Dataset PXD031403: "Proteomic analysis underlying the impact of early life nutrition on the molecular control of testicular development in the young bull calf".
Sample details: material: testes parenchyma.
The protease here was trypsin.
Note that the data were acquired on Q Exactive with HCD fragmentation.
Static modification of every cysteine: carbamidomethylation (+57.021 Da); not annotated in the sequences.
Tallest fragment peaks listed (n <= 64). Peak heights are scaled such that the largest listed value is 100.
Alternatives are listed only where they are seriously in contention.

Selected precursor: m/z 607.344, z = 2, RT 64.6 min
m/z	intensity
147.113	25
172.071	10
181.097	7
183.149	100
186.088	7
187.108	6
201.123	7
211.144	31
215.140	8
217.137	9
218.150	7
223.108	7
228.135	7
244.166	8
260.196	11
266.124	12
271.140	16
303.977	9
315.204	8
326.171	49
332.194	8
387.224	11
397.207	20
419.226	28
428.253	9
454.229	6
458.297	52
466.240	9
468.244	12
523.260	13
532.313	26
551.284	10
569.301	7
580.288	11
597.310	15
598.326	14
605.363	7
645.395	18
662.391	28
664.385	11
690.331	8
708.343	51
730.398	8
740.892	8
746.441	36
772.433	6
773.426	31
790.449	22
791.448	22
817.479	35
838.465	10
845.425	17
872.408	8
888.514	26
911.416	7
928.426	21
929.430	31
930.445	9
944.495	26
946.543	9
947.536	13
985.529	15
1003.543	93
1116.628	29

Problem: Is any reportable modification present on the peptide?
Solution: Modifications to report: none.

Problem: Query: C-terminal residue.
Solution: K, that is, lysine.

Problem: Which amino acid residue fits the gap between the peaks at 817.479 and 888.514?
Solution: Between the peaks lies a gap of 71.035, matching alanine (A), for which the residue mass is 71.037.

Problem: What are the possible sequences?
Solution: PLDAATIISNAK
P(correct): 99%
Close rivals: none in contention

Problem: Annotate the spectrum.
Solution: 147.113 is y1, 183.149 is a2, 186.088 is int(NA), 201.123 is y2-NH3, 211.144 is b2, 215.140 is int(TI), 218.150 is y2, 326.171 is b3, 332.194 is y3, 397.207 is b4, 419.226 is y4, 428.253 is int(IISN), 468.244 is b5, 532.313 is y5, 551.284 is b6-H2O, 645.395 is y6, 746.441 is y7, 817.479 is y8, 888.514 is y9, 985.529 is y10-H2O, 1003.543 is y10, 1116.628 is y11